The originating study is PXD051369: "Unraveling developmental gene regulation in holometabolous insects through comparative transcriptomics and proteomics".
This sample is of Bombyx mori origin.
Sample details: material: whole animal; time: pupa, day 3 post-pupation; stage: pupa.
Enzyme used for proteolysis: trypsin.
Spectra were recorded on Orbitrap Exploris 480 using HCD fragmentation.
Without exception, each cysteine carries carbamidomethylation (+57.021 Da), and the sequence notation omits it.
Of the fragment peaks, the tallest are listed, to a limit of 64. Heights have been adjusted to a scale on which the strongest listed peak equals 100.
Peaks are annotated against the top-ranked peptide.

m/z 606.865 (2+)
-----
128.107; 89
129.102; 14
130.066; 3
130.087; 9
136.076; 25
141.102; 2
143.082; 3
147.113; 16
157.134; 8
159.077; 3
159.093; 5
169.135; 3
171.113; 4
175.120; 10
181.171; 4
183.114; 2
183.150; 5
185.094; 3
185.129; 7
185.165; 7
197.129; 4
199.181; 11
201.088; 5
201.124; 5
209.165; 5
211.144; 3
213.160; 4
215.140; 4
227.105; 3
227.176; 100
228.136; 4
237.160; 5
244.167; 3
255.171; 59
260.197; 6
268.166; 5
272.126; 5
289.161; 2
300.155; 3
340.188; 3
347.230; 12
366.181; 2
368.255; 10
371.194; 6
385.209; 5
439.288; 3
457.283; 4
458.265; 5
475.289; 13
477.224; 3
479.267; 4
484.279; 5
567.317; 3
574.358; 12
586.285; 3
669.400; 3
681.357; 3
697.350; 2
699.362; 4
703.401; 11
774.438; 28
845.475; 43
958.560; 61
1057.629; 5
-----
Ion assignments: 128.107 a1; 129.102 y1-H2O; 130.087 y1-NH3; 143.082 internal-AA; 147.113 y1; 157.134 internal-LA-CO; 183.114 internal-SL-H2O; 185.129 internal-LA; 185.165 internal-VL-CO; 201.088 internal-AE; 201.124 internal-SL; 213.160 internal-VL; 227.176 a2; 228.136 internal-VQ; 237.160 b2-H2O; 255.171 b2; 260.197 y2; 272.126 internal-AAE; 300.155 internal-AEV; 347.230 y3; 368.255 b3; 371.194 internal-AAEV; 385.209 internal-LAAE; 439.288 b4; 457.283 y4-H2O; 458.265 y4-NH3; 475.289 y4; 574.358 y5; 703.401 y6; 774.438 y7; 845.475 y8; 958.560 y9; 1057.629 y10
Top candidate: (ac)-LVLAAEVQSLK
Estimated confidence: favoured